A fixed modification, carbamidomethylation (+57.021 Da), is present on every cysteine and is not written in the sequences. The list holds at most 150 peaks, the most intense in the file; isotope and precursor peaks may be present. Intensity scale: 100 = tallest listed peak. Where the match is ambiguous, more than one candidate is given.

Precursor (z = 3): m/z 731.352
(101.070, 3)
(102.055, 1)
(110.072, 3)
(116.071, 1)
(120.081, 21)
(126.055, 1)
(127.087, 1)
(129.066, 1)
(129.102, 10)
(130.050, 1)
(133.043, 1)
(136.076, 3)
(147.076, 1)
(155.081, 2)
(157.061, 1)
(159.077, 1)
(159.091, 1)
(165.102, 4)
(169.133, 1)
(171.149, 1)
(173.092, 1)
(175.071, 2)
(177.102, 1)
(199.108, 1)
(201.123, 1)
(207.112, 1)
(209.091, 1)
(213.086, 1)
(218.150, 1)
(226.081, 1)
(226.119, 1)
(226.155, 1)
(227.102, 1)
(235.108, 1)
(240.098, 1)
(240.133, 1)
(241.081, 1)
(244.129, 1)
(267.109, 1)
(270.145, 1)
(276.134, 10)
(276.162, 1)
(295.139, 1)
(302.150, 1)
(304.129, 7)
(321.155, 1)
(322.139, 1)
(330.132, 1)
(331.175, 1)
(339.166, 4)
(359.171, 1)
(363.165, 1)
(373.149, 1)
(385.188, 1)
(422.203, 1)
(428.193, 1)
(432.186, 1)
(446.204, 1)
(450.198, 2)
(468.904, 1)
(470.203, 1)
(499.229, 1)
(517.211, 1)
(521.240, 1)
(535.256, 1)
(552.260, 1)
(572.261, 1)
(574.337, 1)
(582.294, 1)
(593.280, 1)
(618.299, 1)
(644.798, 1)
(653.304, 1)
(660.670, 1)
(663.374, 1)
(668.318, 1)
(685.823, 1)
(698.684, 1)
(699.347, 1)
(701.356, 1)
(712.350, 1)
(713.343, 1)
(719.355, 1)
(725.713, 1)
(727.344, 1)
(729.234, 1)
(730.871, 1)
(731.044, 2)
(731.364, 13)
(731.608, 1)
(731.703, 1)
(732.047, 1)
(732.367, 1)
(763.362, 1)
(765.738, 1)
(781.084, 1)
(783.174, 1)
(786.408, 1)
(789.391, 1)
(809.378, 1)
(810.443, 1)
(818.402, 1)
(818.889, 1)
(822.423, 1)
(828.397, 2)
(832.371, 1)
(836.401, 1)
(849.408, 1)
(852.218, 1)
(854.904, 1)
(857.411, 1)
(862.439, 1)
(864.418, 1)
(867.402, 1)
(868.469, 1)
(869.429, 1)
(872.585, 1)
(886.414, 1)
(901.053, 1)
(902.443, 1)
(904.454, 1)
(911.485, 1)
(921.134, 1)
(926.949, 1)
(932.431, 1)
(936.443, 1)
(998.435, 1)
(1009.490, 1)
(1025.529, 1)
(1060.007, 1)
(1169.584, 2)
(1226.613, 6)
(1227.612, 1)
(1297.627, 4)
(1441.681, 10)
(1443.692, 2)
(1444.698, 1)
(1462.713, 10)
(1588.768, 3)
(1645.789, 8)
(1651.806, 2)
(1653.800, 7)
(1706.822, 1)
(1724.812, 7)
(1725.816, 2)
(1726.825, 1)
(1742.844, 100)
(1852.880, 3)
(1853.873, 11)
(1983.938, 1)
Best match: SSFQPGFGSAGGSNTFSRTTKA
Estimated probability: 90%
PTMs: none
Share of listed intensity explained: 60%
Bond coverage: 12 of 21
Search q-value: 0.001
Precursor neutral mass: 2191.034 Da
Stretches of unproven order: F7-A10, G12-S13, S17-T20, K21-A22
Peak identities:
ion	m/z
Q immonium	101.070
F immonium	120.081
internal PG-28	127.087
internal AG	129.066
a2	147.076
internal PG	155.081
b2-18	157.061
internal SA	159.077
b2	175.071
y2-17	201.123
internal SF-28	207.112
y2	218.150
internal QP	226.119
internal SF	235.108
internal FQ	276.134
internal PGF	302.150
b3-18	304.129
b3	322.139
internal PGFG	359.171
internal SFQ	363.165
a4	422.203
b4-18	432.186
internal PGFGS	446.204
b4	450.198
y6	663.374
y15-18(2+)	712.350
y7	810.443
y8	911.485
y19-18(2+)	926.949
y20(2+)	1009.490
y9	1025.529
y11	1169.584
y12	1226.613
y12+i	1227.612
y16	1588.768
y17	1645.789
y18	1742.844
y19-18	1852.880
y19-17	1853.873

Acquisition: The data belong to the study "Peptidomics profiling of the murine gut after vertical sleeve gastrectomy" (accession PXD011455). Source species: Mus musculus. No protease digestion was performed before the peptides were measured. Instrument for these spectra: Q Exactive.